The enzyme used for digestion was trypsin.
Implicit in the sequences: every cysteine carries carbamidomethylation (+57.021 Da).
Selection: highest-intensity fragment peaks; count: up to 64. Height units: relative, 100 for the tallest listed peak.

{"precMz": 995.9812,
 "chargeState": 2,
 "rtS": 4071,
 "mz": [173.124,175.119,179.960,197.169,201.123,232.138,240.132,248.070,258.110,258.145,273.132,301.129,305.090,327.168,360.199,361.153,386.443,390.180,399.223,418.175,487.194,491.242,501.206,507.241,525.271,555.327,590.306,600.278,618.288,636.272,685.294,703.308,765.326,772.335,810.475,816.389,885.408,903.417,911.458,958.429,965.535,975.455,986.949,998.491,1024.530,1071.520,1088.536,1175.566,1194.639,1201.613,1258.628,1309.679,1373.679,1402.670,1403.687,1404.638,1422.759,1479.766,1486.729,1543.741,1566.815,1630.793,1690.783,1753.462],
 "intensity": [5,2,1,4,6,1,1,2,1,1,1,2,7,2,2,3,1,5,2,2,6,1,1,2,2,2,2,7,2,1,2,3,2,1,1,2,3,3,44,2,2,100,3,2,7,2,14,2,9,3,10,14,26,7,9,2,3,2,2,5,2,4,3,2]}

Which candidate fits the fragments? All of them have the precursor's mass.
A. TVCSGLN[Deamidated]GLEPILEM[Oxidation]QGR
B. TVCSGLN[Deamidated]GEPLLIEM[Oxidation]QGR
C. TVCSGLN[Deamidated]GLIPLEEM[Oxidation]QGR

C = TVCSGLN[Deamidated]GLIPLEEM[Oxidation]QGR.

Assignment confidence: 98%
Annotated peaks:
* 175.119 = y1 +R
* 232.138 = y2 +G
* 360.199 = y3 +Q
* 507.241 = y4 +M[Oxidation]
* 636.272 = y5 +E
* 765.326 = y6 +E
* 975.455 = y8 +PL
* 1088.536 = y9 +I
* 1201.613 = y10 +L
* 1258.628 = y11 +G
* 1373.679 = y12 +N[Deamidated]
* 1486.729 = y13 +L
* 1630.793 = y15 +SG
* 201.123 = b2 +TV
* 361.153 = b3 +C
* 618.288 = b6 +SGL
* 903.417 = b9 +N[Deamidated]GL
* 911.458 = y8-CH4SO
* 958.429 = y8-NH3
* 1071.520 = y9-NH3
* 1194.639 = y11-CH4SO
* 1422.759 = y13-CH4SO
* 1479.766 = y14-CH4SO
* 1566.815 = y15-CH4SO
* 487.194 = b5-H2O
* 600.278 = b6-H2O
* 772.335 = b8-H2O
* 885.408 = b9-H2O
* 998.491 = b10-H2O
* 240.132 = SGL-H2O internal
* 248.070 = CS internal
* 258.145 = SGL internal
* 305.090 = CSG internal
* 399.223 = LN[Deamidated]GL internal
* 418.175 = CSGL internal